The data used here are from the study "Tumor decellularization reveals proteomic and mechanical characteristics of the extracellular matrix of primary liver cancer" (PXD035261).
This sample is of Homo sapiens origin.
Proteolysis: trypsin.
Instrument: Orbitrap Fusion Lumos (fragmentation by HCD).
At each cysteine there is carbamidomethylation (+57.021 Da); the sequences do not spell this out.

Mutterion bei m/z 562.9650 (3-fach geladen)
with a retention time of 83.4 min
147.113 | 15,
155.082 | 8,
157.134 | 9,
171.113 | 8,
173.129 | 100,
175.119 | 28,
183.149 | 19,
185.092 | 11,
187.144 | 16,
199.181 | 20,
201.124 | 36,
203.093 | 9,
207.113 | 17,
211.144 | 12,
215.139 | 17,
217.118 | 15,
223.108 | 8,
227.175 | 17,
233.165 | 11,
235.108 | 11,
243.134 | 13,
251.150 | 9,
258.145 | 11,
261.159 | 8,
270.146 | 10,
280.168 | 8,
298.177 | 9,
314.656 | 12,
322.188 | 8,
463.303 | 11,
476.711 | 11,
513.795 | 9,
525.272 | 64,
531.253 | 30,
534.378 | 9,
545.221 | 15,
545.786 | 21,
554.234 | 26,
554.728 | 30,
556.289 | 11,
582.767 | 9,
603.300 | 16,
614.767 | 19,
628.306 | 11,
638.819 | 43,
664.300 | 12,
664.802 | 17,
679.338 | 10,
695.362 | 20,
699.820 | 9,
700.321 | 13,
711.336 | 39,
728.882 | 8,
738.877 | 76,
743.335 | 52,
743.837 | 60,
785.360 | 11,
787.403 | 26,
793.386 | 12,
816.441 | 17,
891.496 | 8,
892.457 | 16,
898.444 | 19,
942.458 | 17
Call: LPSLADFSPAEIN(deam)RR
Confidence: 35%
Other contenders: anything else (prob. 65%)
Neutral mass: 1685.873 Da
Peak labels: 175.119 -> y1, 183.149 -> a2, 211.144 -> b2, 280.168 -> y4^2+, 298.177 -> b3, 525.272 -> y14^3+, 545.786 -> y9^2+, 603.300 -> y10^2+, 638.819 -> y11^2+, 695.362 -> y12^2+, 738.877 -> y13^2+, 787.403 -> y14^2+